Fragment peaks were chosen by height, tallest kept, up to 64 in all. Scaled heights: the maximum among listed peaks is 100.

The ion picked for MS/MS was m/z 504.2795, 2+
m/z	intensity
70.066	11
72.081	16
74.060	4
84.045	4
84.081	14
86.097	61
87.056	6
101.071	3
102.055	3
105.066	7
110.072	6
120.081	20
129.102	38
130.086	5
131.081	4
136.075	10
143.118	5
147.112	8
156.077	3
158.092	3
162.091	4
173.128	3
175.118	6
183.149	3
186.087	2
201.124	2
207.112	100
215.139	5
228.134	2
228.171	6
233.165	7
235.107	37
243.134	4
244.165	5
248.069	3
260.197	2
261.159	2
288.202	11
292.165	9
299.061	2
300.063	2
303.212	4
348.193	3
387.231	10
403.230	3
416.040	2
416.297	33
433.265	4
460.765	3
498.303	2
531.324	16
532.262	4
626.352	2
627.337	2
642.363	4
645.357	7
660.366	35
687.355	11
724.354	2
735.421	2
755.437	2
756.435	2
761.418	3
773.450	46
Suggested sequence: SFLEDIRK, strong, 90%
Calculated mass: 1006.5447 Da
Share of listed intensity explained: 71%
Cleavages seen: 7 of 7
Residues whose order the peaks leave open: none
Peak labels: 84.05 -> immonium E-H2O | 84.08 -> immonium K-NH3 | 86.10 -> immonium L/I | 102.06 -> immonium E | 120.08 -> immonium F | 129.10 -> y1-H2O | 130.09 -> y1-NH3 | 147.11 -> y1 | 207.11 -> a2 | 215.14 -> internal-LE-CO | 233.17 -> internal-FL-CO | 235.11 -> b2 | 243.13 -> internal-LE | 261.16 -> internal-FL | 303.21 -> y2 | 348.19 -> b3 | 387.23 -> y6²⁺ | 416.30 -> y3 | 460.77 -> y7²⁺ | 531.32 -> y4 | 660.37 -> y5 | 755.44 -> y6-H2O | 773.45 -> y6

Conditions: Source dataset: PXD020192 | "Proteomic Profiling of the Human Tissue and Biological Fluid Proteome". The sample material stems from Homo sapiens. Experimental condition: material: medulla oblongata; clinical group: normal. The protein sample was treated with trypsin for digestion. Instrument = Q Exactive HF; fragmentation = HCD.